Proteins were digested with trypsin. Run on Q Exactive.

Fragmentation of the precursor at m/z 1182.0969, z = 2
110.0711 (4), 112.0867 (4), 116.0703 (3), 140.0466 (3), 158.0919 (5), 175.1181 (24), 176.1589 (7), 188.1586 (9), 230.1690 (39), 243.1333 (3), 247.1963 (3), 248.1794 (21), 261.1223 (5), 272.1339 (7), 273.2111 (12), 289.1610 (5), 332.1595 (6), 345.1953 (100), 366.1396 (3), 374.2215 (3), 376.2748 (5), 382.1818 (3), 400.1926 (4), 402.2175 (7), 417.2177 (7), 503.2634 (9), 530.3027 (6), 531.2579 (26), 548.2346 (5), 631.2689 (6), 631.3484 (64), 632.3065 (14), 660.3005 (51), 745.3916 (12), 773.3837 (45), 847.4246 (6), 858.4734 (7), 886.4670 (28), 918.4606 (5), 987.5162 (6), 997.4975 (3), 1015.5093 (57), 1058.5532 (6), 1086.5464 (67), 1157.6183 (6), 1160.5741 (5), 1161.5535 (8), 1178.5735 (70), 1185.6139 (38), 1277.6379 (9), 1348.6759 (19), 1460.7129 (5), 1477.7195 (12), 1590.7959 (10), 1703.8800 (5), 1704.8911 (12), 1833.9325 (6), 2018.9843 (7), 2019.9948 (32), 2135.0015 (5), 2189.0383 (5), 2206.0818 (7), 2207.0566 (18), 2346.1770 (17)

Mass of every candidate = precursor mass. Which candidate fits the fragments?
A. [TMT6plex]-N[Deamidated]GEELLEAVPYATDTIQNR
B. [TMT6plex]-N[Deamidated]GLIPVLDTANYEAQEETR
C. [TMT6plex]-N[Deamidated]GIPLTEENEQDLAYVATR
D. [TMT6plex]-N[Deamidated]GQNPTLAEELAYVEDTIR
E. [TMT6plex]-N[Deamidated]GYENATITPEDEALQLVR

Option A. How many b and y ions does each candidate match? 23 for A, 5 for B, 5 for C, 6 for D and 5 for E.

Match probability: 99%
Explained peaks: b1 = 345.1953 | y10 = 1178.5735 | b8 = 1086.5464 | y5 = 631.3484 | b7 = 1015.5093 | b4 = 660.3005 | b5 = 773.3837 | whole tag = 230.1690 | b9 = 1185.6139 | b6 = 886.4670 | b3 = 531.2579 | y1 = 175.1181 | y12 = 1348.6759 | a4 = 632.3065 | a5 = 745.3916 | y13 = 1477.7195 | y14 = 1590.7959 | a3 = 503.2634 | y11 = 1277.6379 | y10-NH3 = 1161.5535 | b2 = 402.2175 | y2-NH3 = 272.1339 | a6 = 858.4734 | y3 = 417.2177 | y18 = 2018.9843 | a8 = 1058.5532 | y4 = 530.3027 | a7 = 987.5162 | int. PYA = 332.1595 | a9 = 1157.6183 | y7 = 847.4246 | y8 = 918.4606 | y1-NH3 = 158.0919 | int. PYATD = 548.2346 | y2 = 289.1610 | y15 = 1703.8800 | int. PY = 261.1223 | y3-NH3 = 400.1926 | R-NH3 immonium = 112.0867 | int. EL = 243.1333 | b7-H2O = 997.4975 | a2 = 374.2215